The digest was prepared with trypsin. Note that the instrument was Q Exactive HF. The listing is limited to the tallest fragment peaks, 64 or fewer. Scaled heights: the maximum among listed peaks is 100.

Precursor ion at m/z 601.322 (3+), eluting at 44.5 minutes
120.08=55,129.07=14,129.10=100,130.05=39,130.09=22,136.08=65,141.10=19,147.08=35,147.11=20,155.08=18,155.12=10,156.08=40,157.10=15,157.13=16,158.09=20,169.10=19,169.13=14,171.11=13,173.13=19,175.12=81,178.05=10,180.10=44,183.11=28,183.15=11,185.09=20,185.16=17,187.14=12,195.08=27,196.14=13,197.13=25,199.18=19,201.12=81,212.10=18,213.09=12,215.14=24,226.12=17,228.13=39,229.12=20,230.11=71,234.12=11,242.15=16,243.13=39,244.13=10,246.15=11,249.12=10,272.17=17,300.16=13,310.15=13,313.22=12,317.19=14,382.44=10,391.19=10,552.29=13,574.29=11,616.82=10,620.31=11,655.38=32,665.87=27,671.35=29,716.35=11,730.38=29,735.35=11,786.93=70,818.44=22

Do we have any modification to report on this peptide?
None to report.

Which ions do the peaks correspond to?
175.12 [y1], 246.15 [y2], 317.19 [y3], 655.38 [y6], 818.44 [y7], 552.29 [y9++], 665.87 [y11++], 730.38 [y12++], 786.93 [y13++], 230.11 [b2], 574.29 [b9++], 158.09 [y1-NH3], 300.16 [y3-NH3], 212.10 [b2-H2O], 213.09 [b2-NH3], 136.08 [immonium Y]

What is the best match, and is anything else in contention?
1) TQLEVQERYPQLAAR 99%

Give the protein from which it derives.
Mitochondrial import receptor subunit tom-70 (Aud_000273, A0A8H3NMJ2, Aspergillus udagawae), residues 602 to 616; number of other genes with the same peptide: 2.

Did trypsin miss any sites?
The count is 1, after R8.